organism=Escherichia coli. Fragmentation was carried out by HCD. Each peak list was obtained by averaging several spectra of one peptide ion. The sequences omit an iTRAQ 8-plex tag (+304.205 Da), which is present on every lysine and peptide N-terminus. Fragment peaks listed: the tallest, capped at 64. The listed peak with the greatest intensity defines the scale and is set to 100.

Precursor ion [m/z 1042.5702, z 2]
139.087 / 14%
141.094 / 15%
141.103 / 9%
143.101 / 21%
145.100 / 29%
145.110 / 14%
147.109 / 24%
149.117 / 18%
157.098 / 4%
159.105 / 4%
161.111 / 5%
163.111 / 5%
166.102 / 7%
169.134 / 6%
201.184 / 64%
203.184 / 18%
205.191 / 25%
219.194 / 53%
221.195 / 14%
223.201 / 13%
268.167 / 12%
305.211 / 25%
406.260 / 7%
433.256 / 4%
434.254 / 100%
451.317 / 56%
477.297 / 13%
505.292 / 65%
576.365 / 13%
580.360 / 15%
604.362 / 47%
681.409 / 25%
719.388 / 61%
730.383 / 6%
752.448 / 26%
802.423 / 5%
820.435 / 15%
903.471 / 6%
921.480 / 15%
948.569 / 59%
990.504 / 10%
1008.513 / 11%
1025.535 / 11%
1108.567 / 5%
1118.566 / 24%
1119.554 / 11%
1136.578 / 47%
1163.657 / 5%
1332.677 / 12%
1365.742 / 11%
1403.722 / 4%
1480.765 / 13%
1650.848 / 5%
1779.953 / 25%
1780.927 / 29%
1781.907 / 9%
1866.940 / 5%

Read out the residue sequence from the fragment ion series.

The neutral mass of the precursor (m/z 1042.5702, 2+) is 2083.126 Da.

y-ion series, C-terminus onward, starting at 19.018 (water plus a proton):
y1 451.317: +432.299 = K(+304.21)
y2 580.360: +129.043 = E
y3 681.409: +101.049 = T
y4 752.448: +71.039 = A
y6 948.569: +196.121 = a gap that may be P + V (this step gives no order)
y8 1163.657: +215.088 = a gap that may be N + T, or Q + S (this step gives no order)
y10 1365.742: +202.085 = a gap that may be A + M, or C + V, or T + T (this step gives no order)
y11 1480.765: +115.023 = D
Last y -> MH+ (whole peptide): 603.37 = a gap that may be L/I + W, after taking off the terminal +304.21 (this step gives no order)

Take a proton (1.007) as the start and read the b series from the N-terminus:
b1 434.254: +433.247 = E with the terminal +304.21
b2 505.292: +71.038 = A
b3 604.362: +99.070 = V
b4 719.388: +115.026 = D
b5 820.435: +101.047 = T
b6 921.480: +101.045 = T
b7 1008.513: +87.033 = S
b8 1136.578: +128.065 = Q
b? 1403.722: +267.144 = an unresolved gap
End of the b ladder to MH+ - H2O: 662.40 = an unresolved gap

These singly charged ions give only part of the sequence: EAVDTTSQ{196.121}ATEK.

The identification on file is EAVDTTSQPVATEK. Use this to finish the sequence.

- PV: calculated 196.121, observed 196.121
Peptide mass: 2083.126 Da (calculated).

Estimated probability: 99%
Fragment annotation: 268.167: int(PVA) | 305.211: tag ion | 406.260: a_1 | 434.254: b_1 | 451.317: y_1 | 477.297: a_2 | 505.292: b_2 | 576.365: a_3 | 580.360: y_2 | 604.362: b_3 | 681.409: y_3 | 719.388: b_4 | 752.448: y_4 | 802.423: b_5-H2O | 820.435: b_5 | 903.471: b_6-H2O | 921.480: b_6 | 948.569: y_6 | 990.504: b_7-H2O | 1008.513: b_7 | 1108.567: a_8 | 1118.566: b_8-H2O | 1119.554: b_8-NH3 | 1136.578: b_8 | 1163.657: y_8 | 1332.677: b_10 | 1365.742: y_10 | 1403.722: b_11 | 1480.765: y_11